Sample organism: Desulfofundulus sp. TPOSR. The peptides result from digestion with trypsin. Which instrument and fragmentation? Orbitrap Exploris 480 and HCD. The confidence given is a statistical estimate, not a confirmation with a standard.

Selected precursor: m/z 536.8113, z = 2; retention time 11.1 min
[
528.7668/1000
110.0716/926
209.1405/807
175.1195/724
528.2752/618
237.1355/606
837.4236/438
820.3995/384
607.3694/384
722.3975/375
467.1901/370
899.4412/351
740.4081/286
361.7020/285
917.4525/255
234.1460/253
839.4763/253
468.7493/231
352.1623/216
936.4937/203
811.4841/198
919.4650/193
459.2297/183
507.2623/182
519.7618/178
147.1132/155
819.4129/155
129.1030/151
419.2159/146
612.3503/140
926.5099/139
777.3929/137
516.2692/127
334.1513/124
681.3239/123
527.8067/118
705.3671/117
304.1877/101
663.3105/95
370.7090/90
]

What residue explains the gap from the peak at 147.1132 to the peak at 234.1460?
The gap equals 87.0328 and corresponds to serine (S), which has a residue mass of 87.0320.

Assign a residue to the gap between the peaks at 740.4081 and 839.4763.
The residue mass of valine (V) is 99.0684, which matches the gap of 99.0682.

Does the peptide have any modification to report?
None.

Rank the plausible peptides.
VNRLEQVSK
Confidence: very likely

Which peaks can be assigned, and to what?
| m/z | ion |
|---|---|
| 129.1030 | y1-H2O+ |
| 147.1132 | y1+ |
| 234.1460 | y2+ |
| 361.7020 | b6-H2O++ |
| 370.7090 | b6++ |
| 527.8067 | prec-H2O++ |
| 612.3503 | b5+ |
| 722.3975 | b6-H2O+ |
| 740.4081 | b6+ |
| 811.4841 | a7+ |
| 839.4763 | b7+ |
| 926.5099 | b8+ |
Probably mixed in: HVDDIYRR/2 at m/z 537.28, with y1+ 175.1195, b2+ 237.1355, b3+ 352.1623, b4+ 467.1901, y4+ 607.3694, y6+ 837.4236, b7+ 899.4412, y7+ 936.4937